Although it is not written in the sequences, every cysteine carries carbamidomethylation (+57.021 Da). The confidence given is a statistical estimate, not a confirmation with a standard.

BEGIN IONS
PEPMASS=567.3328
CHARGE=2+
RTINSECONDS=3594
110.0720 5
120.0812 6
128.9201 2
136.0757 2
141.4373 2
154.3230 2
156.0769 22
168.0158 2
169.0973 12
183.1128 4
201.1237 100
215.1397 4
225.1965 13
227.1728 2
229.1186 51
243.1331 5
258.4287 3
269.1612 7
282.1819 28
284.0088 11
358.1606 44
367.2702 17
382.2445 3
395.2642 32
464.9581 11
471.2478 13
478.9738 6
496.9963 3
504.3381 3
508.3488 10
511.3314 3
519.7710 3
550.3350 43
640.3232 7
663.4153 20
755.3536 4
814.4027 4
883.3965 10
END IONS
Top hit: DLEIIPALLH
Estimated confidence: near certain
Calculated monoisotopic mass: 1132.6492 Da; Bond coverage: 7 of 9; Species: Homo sapiens; Measured neutral mass: 1132.651 Da; Order not shown by the fragments: D1-L2, P6-A7
Ions assigned: 110.0720 -> imm. H, 156.0769 -> y1, 169.0973 -> PA internal, 201.1237 -> a2, 215.1397 -> LE-CO internal, 229.1186 -> b2, 243.1331 -> LE internal, 269.1612 -> y2, 282.1819 -> IPA internal, 358.1606 -> b3, 382.2445 -> y3, 395.2642 -> IIPA internal, 471.2478 -> b4, 550.3350 -> y5, 663.4153 -> y6

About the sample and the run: The sample under study is from Homo sapiens. How were the ions fragmented? By HCD.